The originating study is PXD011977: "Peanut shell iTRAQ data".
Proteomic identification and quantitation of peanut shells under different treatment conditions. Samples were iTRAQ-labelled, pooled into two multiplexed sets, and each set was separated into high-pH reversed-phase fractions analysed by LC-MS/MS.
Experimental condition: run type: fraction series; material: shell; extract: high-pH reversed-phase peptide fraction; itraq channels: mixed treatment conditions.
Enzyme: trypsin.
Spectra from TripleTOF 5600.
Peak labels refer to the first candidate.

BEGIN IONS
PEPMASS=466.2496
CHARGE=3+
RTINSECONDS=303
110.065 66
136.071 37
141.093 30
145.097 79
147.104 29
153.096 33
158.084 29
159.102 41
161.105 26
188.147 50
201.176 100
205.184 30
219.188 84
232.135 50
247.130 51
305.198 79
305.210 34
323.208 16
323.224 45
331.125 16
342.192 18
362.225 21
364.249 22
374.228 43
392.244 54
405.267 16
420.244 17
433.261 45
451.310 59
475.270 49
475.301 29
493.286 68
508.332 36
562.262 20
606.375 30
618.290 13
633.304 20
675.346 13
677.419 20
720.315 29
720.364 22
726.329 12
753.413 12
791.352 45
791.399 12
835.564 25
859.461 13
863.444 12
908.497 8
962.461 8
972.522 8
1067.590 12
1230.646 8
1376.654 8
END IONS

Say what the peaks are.
tag ion: 305.210
a1: 364.249
b1: 392.244
b2: 493.286
y5: 562.262
b3: 606.375
y6: 633.304
b4: 677.419
y7: 720.315
y8: 791.352

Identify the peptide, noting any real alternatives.
[+304.2054]-STIASASQDGR
Estimated probability: 99%
Close rivals: none

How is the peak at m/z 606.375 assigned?
Ion: b3. m/z: 606.375. Corresponds to the first 3 residues (STI), charge 1+.